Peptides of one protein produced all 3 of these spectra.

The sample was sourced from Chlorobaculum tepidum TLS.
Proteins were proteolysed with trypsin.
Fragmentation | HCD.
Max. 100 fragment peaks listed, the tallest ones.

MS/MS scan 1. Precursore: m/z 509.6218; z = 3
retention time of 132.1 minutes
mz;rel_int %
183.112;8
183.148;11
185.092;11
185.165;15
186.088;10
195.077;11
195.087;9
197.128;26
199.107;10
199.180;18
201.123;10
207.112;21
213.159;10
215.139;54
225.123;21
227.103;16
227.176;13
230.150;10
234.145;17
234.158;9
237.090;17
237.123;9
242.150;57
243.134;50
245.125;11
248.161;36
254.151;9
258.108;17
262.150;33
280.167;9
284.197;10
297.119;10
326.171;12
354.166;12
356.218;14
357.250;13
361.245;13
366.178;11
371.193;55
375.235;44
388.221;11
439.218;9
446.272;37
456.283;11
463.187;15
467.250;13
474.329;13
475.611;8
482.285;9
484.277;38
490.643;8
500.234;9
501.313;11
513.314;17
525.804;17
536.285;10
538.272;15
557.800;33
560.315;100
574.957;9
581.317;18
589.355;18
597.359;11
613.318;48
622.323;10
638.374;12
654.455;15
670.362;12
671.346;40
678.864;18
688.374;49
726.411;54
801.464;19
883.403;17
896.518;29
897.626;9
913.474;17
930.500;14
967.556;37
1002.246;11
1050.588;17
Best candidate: LQEIIELQNAISR
Probability: 0.99
Ions assigned: y(2) +SR at 262.150, y(3) +I at 375.235, y(4) +A at 446.272, y(5) +N at 560.315, y(6) +Q at 688.374, y(7) +L at 801.464, y(8) +E at 930.500, b(2) +LQ at 242.150, b(3) +E at 371.193, b(4) +I at 484.277, b(5) +I at 597.359, y(2)-NH3 at 245.125, y(6)-H2O at 670.362, y(6)-NH3 at 671.346, y(8)-NH3 at 913.474, b(2)-NH3 at 225.123, b(3)-NH3 at 354.166, b(4)-NH3 at 467.250, a(4) at 456.283, int. IS-H2O at 183.112, int. NA at 186.088, int. II-CO at 199.180, int. IS at 201.123, int. EI-CO at 215.139, int. II at 227.176, int. EI at 243.134, int. QE at 258.108, int. EII at 356.218
Probable second peptide in the scan: AVLEM(ox)AGIHDILTK, 3+, precursor 509.61. Ions: y(2) at 248.161, b(3) at 284.197, y(3) at 361.245, y(4) at 474.329, y(5) at 589.355, y(6) at 726.411, y(8) at 896.518, y(9) at 967.556

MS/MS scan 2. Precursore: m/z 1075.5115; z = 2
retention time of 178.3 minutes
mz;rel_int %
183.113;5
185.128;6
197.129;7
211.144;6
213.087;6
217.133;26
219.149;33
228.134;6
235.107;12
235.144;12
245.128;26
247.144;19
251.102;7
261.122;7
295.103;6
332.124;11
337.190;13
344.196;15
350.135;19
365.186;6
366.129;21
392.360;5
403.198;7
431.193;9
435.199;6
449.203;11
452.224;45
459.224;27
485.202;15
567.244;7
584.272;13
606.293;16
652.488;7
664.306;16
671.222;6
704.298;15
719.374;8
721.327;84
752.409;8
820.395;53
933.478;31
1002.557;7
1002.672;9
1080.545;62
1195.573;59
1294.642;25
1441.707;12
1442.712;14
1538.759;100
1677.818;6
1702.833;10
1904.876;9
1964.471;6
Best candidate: VFSDYPFVDFIVGPDNYR
Probability: 0.99
Ions assigned: y(3) +NYR at 452.224, y(5) +PD at 664.306, y(6) +G at 721.327, y(7) +V at 820.395, y(8) +I at 933.478, y(9) +F at 1080.545, y(10) +D at 1195.573, y(11) +V at 1294.642, y(12) +F at 1441.707, y(13) +P at 1538.759, b(2) +VF at 247.144, b(4) +SD at 449.203, y(3)-NH3 at 435.199, y(6)-NH3 at 704.298, b(4)-H2O at 431.193, a(2) at 219.149, int. PD at 213.087, int. PF-CO at 217.133, int. FS at 235.107, int. PF at 245.128, int. YP at 261.122, int. FSD-H2O at 332.124, int. PFV at 344.196, int. FSD at 350.135, int. SDY at 366.129, int. PFVD at 459.224, int. PFVDF at 606.293, int. PFVDFI at 719.374, y(12) M+1 at 1442.712

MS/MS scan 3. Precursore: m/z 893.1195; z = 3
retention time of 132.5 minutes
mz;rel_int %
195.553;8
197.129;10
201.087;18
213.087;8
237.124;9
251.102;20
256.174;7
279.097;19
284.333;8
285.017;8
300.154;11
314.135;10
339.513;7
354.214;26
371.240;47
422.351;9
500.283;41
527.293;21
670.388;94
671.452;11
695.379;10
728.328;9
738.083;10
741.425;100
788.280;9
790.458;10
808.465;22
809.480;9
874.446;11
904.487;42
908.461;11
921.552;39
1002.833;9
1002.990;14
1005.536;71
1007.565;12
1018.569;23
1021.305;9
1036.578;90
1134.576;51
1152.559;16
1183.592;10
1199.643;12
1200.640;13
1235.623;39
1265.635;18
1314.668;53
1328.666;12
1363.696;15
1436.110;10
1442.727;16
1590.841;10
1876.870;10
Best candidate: EAVARPALLDYDQTETYAGIEPVR
Probability: 0.99
Ions assigned: y(3) +PVR at 371.240, y(4) +E at 500.283, y(6) +GI at 670.388, y(7) +A at 741.425, y(8) +Y at 904.487, y(9) +T at 1005.536, y(10) +E at 1134.576, y(11) +T at 1235.623, y(12) +Q at 1363.696, b(2) +EA at 201.087, b(3) +V at 300.154, b(5) +AR at 527.293, b(7) +PA at 695.379, b(8) +L at 808.465, b(9) +L at 921.552, b(10) +D at 1036.578, b(11) +Y at 1199.643, b(12) +D at 1314.668, b(13) +Q at 1442.727, y(3)-NH3 at 354.214, b(8)-H2O at 790.458, b(10)-H2O at 1018.569, int. PV at 197.129, int. DY-CO at 251.102, int. DY at 279.097, b(11) M+1 at 1200.640

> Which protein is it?
tRNA-2-methylthio-N(6)-dimethylallyladenosine synthase (miaB, Q8KB05).

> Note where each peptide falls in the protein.
VFSDYPFVDFIVGPDNYR (98-115), EAVARPALLDYDQTETYAGIEPVR (126-149), LQEIIELQNAISR (366-378).

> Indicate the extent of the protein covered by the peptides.
covered=55; length=444 residues; coverage=12%